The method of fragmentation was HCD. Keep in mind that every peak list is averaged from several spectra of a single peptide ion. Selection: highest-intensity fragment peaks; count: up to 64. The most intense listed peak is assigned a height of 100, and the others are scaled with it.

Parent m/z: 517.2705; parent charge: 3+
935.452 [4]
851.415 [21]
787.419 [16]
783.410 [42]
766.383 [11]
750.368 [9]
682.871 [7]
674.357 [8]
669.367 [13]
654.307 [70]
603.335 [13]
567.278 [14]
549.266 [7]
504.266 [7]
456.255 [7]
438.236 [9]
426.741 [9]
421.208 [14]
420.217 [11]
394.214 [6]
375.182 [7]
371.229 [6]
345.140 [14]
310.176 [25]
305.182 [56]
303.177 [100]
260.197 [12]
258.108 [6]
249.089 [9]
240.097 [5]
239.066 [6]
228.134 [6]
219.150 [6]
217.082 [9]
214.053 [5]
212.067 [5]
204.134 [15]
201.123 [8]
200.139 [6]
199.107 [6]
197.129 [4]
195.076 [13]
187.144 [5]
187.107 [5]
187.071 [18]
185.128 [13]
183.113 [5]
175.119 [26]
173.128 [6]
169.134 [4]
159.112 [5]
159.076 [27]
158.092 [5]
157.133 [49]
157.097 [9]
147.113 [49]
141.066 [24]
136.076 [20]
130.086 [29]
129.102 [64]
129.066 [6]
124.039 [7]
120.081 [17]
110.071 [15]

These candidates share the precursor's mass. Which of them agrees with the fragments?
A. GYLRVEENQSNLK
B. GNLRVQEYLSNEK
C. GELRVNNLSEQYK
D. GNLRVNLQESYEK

Which one? C, GELRVNNLSEQYK.

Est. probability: 0.99
Annotation: 654.307 = y5, 129.102 = y1-18, 147.113 = y1, 783.410 = b7, 130.086 = y1-17, 159.076 = a2, 310.176 = y2, 136.076 = imm Y, 187.071 = b2, 345.140 = SEQ internal, 421.208 = y3-17, 567.278 = y4, 669.367 = b6, 420.217 = y3-18, 766.383 = b7-17, 438.236 = y3, 750.368 = y6-17, 456.255 = b4, 549.266 = y4-18